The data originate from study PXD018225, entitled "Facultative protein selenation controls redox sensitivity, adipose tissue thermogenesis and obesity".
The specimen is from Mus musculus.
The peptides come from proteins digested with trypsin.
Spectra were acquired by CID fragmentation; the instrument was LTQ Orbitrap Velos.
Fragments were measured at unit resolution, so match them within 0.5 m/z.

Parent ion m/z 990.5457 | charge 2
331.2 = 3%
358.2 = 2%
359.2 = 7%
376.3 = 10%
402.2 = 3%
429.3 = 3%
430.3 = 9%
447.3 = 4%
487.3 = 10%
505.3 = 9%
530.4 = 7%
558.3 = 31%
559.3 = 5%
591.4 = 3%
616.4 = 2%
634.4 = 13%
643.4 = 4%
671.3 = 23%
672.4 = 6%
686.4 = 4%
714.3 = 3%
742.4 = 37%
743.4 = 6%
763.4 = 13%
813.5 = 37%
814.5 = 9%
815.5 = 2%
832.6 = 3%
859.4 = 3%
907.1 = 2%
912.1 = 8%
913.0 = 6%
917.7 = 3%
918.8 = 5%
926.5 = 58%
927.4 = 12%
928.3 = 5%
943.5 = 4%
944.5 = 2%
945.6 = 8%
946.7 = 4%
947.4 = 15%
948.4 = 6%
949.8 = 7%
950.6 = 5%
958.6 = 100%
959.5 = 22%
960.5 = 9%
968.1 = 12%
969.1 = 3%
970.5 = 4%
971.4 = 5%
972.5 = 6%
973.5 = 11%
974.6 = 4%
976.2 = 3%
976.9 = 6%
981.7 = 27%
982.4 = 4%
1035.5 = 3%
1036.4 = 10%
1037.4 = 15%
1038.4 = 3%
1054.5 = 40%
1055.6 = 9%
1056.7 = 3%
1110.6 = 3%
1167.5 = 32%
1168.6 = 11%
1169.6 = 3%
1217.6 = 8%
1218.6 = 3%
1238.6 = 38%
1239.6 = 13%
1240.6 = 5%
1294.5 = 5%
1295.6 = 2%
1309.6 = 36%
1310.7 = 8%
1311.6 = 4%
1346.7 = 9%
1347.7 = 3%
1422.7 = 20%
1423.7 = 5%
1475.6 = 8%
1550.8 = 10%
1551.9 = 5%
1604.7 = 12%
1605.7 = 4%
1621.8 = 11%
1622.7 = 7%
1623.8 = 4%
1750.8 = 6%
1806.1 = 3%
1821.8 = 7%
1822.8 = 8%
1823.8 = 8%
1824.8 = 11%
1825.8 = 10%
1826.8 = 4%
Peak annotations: 376.3 is y1 +K[TMT6plex], 505.3 is y2 +E, 634.4 is y3 +E, 763.4 is y4 +E, 1054.5 is y6 +QY, 1167.5 is y7 +L, 1238.6 is y8 +A, 1309.6 is y9 +A, 1422.7 is y10 +L, 1550.8 is y11 +Q, 1621.8 is y12 +A, 430.3 is b2 +[TMT6plex]-EA, 558.3 is b3 +Q, 671.3 is b4 +L, 742.4 is b5 +A, 813.5 is b6 +A, 1217.6 is b9 +LQY, 1346.7 is b10 +E, 1475.6 is b11 +E, 1604.7 is b12 +E, 358.2 is y1-18, 487.3 is y2-18, 1036.4 is y6-18, 331.2 is a1, 402.2 is a2, 643.4 is a4, 714.3 is a5, 926.5 is y5 or b7, 1037.4 is y6-17 or b8-17, 981.7 is prec-18(2+), 559.3 is b3 iso1, 672.4 is b4 iso1, 743.4 is b5 iso1, 814.5 is b6 iso1, 1055.6 is y6 iso1, 1168.6 is y7 iso1, 1218.6 is b9 iso1, 1239.6 is y8 iso1, 1310.7 is y9 iso1, 1347.7 is b10 iso1, 1423.7 is y10 iso1, 1551.9 is y11 iso1, 1605.7 is b12 iso1, 1622.7 is y12 iso1
Top hit: [TMT6plex]-EAQLAALQYEEEK[TMT6plex] (99%)
Error: +7.6 ppm; Protein match: DISP complex protein LRCH3 (Lrch3, Q8BVU0); Protein positions: 482-494; Taxon: Mus musculus; Order not shown by the fragments: Q8-Y9